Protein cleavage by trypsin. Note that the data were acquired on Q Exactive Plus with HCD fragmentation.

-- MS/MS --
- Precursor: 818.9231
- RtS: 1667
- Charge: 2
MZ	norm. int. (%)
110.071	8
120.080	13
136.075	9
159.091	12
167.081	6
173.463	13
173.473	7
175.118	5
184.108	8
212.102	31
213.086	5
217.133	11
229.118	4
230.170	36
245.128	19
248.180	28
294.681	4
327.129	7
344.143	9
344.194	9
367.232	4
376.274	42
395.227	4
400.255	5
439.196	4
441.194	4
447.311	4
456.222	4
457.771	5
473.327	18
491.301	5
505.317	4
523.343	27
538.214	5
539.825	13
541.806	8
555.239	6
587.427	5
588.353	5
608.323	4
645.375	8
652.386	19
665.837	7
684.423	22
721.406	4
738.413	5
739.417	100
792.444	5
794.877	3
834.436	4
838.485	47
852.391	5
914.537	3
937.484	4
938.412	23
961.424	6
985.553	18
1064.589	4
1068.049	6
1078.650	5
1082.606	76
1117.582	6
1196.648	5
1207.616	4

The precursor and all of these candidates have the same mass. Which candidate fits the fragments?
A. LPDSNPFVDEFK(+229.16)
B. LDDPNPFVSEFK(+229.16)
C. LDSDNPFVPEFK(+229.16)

LDDPNPFVSEFK(+229.16), listed as B. Matching b and y ions: 3 for A, 13 for B and 4 for C.

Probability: 0.99
Annotation:
ion	m/z
y4	739.417
y7	1082.606
y5	838.485
y1	376.274
cleaved tag	230.170
int(PN)	212.102
y2	523.343
y3	652.386
int(PF)	245.128
y6	985.553
immonium F	120.080
int(PF-CO)	217.133
b3	344.143
int(PFV)	344.194
y7++	541.806
int(PN-CO)	184.108
int(DPN)	327.129
b5	555.239
y8	1196.648
b5-NH3	538.214
int(DP)	213.086
int(PNPF)	456.222
b4	441.194
y4-H2O	721.406
b2	229.118
y7-H2O	1064.589